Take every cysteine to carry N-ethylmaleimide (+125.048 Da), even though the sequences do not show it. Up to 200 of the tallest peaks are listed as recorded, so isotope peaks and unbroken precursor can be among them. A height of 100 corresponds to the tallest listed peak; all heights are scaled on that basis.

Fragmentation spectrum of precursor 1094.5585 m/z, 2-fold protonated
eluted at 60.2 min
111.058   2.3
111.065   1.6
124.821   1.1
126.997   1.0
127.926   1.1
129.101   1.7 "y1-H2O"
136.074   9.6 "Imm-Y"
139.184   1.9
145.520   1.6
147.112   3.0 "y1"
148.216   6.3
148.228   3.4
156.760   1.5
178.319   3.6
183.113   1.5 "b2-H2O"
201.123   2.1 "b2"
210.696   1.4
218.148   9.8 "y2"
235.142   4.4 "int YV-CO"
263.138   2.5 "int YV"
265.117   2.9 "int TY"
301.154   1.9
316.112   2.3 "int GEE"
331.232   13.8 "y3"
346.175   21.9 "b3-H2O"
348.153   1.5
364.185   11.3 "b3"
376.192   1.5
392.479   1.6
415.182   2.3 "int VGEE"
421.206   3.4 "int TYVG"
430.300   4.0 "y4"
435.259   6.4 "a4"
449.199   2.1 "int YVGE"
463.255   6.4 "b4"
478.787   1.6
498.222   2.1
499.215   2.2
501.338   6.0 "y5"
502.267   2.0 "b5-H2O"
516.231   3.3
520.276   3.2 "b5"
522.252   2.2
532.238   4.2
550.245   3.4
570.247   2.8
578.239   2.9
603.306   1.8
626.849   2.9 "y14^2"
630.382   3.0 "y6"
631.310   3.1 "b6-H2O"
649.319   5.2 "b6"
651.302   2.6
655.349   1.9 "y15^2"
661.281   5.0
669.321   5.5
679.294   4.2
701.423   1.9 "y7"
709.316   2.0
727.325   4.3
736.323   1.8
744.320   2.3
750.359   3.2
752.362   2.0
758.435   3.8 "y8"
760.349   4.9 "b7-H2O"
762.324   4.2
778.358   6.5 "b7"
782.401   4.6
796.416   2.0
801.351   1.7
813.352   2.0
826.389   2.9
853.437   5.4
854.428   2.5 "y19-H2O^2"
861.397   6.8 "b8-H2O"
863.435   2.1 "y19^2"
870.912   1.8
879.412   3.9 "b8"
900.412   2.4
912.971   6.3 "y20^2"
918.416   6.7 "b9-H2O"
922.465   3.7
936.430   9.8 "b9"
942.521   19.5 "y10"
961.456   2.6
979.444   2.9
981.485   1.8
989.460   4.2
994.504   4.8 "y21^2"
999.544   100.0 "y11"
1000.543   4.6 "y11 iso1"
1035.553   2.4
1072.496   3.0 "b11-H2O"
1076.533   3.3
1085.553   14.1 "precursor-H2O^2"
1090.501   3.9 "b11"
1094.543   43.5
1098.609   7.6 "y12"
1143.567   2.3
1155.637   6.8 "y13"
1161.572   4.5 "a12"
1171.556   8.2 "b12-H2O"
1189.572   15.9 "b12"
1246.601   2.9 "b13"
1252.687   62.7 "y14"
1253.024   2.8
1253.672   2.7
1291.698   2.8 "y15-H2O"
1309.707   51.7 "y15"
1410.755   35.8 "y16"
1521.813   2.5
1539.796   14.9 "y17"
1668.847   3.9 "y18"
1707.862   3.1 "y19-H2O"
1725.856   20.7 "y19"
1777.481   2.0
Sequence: VTYVGEETGPGVGPSGAEAVLAK
Chance of being right: 99%
Mods: none
Elemental formula: C96H154N24O34
Explained intensity: 75%
Measured neutral mass: 2187.102 Da

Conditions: Organisms in this study: Yarrowia lipolytica and Rhodotorula toruloides. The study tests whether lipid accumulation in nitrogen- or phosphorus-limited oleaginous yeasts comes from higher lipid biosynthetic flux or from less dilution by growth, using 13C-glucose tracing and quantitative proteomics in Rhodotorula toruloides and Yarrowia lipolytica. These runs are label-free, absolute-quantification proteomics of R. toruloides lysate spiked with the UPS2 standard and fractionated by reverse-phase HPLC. Conditions of this sample: strain: IFO0880; material: cells; method: label-free data-dependent acquisition, Orbitrap Fusion Lumos. Protein digestion was performed with trypsin. Fragmentation by HCD.